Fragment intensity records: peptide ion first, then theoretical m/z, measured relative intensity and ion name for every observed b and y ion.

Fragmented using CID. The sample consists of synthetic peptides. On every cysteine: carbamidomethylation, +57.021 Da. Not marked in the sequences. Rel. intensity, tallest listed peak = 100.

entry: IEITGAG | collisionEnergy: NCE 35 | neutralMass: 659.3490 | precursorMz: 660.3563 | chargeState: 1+
Product m/z,norm. int. %,label
243.134,5,b2
305.146,15,y4
356.218,6,b3
418.230,17,y5
457.266,20,b4
514.287,18,b5
547.272,2,y6
585.324,100,b6

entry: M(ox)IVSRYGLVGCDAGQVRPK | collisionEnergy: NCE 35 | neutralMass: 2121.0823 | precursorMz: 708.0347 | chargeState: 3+
Product m/z,norm. int. %,label
244.166,7,y2
261.127,7,b2
360.195,7,b3
378.230,22,y7 2+
400.267,15,y3
412.210,7,b7 2+
435.743,7,y8 2+
468.752,11,b8 2+
499.335,22,y4
515.759,11,y9 2+
518.286,11,b9 2+
544.269,41,y10 2+
593.803,37,y11 2+
603.328,19,b5
627.394,26,y5
650.346,15,y12 2+
678.856,19,y13 2+
684.415,67,y6
755.452,30,y7
760.388,7,y14 2+
766.392,7,b6
812.385,7,b15 2+
823.413,7,b7
838.438,7,y15 2+
861.919,7,b16 2+
870.479,30,y8
881.954,44,y16 2+
931.489,100,y17 2+
936.497,33,b8
939.969,44,b17 2+
988.496,7,b18 2+
1030.510,11,y9
1035.566,30,b9
1087.531,37,y10
1092.587,11,b10
1367.645,11,b12

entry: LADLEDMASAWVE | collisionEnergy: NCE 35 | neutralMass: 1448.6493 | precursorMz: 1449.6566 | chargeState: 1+
Product m/z,norm. int. %,label
542.282,1,b5
657.309,4,b6
662.314,3,y6
788.349,5,b7
859.387,19,b8
908.382,2,y8
946.419,12,b9
1017.456,48,b10
1037.424,2,y9
1203.535,100,b11
1302.604,99,b12

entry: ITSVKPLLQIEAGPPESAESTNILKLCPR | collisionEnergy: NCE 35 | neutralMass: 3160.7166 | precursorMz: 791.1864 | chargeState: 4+
Product m/z,norm. int. %,label
490.811,6,b9 2+
529.334,4,b5
545.286,1,y4
547.353,6,b10 2+
601.340,1,y10 2+
604.649,65,y16 3+
611.874,10,b11 2+
623.656,5,y17 3+
647.392,20,b12 2+
675.903,18,b13 2+
690.349,3,y19 3+
701.380,1,y12 2+
724.430,2,b14 2+
728.044,16,y20 3+
739.471,3,b7
744.896,3,y13 2+
770.730,3,y21 3+
772.956,3,b15 2+
852.555,5,b8
857.943,8,y15 2+
878.470,2,y24 3+
880.993,1,b17 2+
899.549,2,y7
906.470,100,y16 2+
921.169,4,y25 3+
934.980,94,y17 2+
954.192,2,y26 3+
970.499,47,y18 2+
980.614,13,b9
983.202,15,y27 3+
1016.885,4,y28 3+
1035.020,27,y19 2+
1091.562,11,y20 2+
1093.698,3,b10
1222.741,2,b11
1293.778,1,b12
1350.799,6,b13

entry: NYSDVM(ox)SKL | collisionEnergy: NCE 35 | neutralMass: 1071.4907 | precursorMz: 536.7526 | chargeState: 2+
Product m/z,norm. int. %,label
260.197,21,y2
278.114,26,b2
347.229,6,y3
365.146,3,b3
398.199,6,y7 2+
471.205,57,b8 2+
480.173,23,b4
494.264,6,y4
579.241,3,b5
593.333,4,y5
708.360,12,y6
726.276,7,b6
795.392,100,y7
813.308,17,b7
941.403,10,b8
958.455,1,y8

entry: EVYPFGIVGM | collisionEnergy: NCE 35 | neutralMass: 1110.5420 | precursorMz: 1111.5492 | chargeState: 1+
Product m/z,norm. int. %,label
476.254,1,y5
636.303,3,b5
693.324,5,b6
720.375,98,y7
806.408,68,b7
883.438,53,y8
905.477,100,b8
962.498,36,b9

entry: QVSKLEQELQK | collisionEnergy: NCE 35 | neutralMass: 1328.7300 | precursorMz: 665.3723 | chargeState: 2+
Product m/z,norm. int. %,label
388.255,25,y3
517.298,25,y4
551.809,75,y9 2+
645.357,50,y5
774.399,75,y6
887.483,100,y7
1102.610,100,y9